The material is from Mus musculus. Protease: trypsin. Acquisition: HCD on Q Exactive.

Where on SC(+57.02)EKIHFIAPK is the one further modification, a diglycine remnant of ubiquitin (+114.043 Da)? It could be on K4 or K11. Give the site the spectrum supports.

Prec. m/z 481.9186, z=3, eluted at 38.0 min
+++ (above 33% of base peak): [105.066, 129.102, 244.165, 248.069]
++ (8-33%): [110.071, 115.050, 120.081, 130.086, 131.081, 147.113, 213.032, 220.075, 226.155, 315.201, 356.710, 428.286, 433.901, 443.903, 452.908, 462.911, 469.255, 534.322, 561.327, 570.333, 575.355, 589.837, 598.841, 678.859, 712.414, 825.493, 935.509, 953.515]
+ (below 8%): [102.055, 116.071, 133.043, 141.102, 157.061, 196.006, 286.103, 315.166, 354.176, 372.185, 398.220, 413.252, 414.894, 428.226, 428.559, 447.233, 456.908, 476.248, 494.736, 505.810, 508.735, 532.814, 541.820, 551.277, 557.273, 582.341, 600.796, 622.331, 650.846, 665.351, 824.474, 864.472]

A modification at K4 accounts for y(2) at 244.165, y(3) at 315.201 and y(5) at 575.355, whereas one at K11 does not. The site turns out to be K4: SC(+57.02)EK(+114.04)IHFIAPK.

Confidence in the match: confident
Annotation: 102.055 -> Imm-E | 110.071 -> Imm-H | 120.081 -> Imm-F | 129.102 -> y(1)-H2O | 130.086 -> y(1)-NH3 | 133.043 -> Imm-C(cam) | 147.113 -> y(1) | 220.075 -> a(2) | 226.155 -> y(2)-H2O | 244.165 -> y(2) | 248.069 -> b(2) | 315.201 -> y(3) | 354.176 -> int EK(+114.04)-H2O | 356.710 -> y(6)++ | 372.185 -> int EK(+114.04) | 398.220 -> int IHF | 413.252 -> y(7)++ | 428.286 -> y(4) | 452.908 -> y(10)+++ | 469.255 -> int HFIA | 508.735 -> b(7)++ | 534.322 -> y(8)++ | 575.355 -> y(5) | 589.837 -> y(9)-H2O++ | 598.841 -> y(9)++ | 600.796 -> b(9)++ | 622.331 -> int EK(+114.04)IH | 678.859 -> y(10)++ | 712.414 -> y(6) | 825.493 -> y(7)